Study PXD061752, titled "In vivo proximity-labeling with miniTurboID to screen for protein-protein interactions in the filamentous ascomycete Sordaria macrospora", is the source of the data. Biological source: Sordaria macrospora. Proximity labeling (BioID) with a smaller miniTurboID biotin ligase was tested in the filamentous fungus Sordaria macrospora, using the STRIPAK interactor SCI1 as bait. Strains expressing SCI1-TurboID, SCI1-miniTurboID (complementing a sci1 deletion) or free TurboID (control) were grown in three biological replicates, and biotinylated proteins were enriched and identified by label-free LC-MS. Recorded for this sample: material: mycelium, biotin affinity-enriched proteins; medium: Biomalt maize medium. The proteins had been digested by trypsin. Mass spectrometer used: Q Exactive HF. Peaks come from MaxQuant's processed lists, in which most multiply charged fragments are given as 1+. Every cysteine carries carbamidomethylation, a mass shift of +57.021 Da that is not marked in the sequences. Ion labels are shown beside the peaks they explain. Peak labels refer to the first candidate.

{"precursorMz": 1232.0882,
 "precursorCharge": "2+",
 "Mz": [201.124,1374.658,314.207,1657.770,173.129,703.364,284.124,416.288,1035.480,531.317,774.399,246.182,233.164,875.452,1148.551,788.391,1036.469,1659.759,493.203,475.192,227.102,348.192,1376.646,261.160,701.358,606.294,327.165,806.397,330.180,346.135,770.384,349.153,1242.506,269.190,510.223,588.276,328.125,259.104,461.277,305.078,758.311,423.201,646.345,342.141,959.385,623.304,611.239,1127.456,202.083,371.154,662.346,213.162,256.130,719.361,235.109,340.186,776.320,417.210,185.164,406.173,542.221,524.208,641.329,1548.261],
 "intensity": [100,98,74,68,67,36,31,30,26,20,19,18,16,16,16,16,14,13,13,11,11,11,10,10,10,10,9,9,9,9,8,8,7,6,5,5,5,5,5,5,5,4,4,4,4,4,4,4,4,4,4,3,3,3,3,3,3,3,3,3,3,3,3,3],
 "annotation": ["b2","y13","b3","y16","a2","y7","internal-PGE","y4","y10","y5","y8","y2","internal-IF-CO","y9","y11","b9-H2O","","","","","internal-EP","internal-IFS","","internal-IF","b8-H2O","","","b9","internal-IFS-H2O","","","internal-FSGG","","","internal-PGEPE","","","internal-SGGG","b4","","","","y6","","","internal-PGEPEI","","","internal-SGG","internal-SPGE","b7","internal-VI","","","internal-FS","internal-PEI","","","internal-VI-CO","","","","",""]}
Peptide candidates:
1. TVIFSGGGSPGEPEICTAGDDGLVK - very high, 99%
PTMs: only the fixed ones; Calculated monoisotopic mass: 2462.1635 Da; Mass error: -0.7 ppm; Share of listed intensity explained: 81%; Bond coverage: 15 of 24; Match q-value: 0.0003; Protein: PRO11 (pro11, A0A8S8ZGG8); Position in protein: 434-458; Residues the ladder does not order: T1-V2, S5-G7, G8-S9, P10-E12, P13-E14, G22-L23, V24-K25